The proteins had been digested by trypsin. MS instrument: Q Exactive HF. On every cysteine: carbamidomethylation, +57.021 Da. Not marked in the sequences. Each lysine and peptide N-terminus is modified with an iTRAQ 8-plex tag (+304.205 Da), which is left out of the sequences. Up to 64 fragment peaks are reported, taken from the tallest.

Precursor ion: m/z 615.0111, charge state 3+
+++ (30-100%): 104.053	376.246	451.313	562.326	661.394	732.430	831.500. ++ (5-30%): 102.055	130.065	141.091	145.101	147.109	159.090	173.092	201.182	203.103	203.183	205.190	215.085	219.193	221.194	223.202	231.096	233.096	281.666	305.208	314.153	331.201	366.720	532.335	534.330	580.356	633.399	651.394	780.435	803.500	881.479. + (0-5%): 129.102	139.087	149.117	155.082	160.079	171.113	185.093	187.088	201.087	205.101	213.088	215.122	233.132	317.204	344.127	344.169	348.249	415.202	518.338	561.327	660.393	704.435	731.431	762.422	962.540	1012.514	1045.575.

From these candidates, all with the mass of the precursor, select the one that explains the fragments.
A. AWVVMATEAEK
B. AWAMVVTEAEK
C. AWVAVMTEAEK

Choice C, AWVAVMTEAEK.

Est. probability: 99%
Assigned peaks:
732.430: b4
562.326: b2
661.394: b3
376.246: b1
451.313: y1
831.500: b5
104.053: imm. M
651.394: y3
580.356: y2
534.330: a2
102.055: imm. E
231.096: internal TE
881.479: y5
305.208: cleaved tag
633.399: a3
203.103: internal TE-CO
780.435: y4
803.500: a5
159.090: imm. W
173.092: internal EA-CO
1045.575: b7-H2O
201.087: internal EA
704.435: a4
171.113: internal VA
1012.514: y6
762.422: y4-H2O
962.540: b6
348.249: a1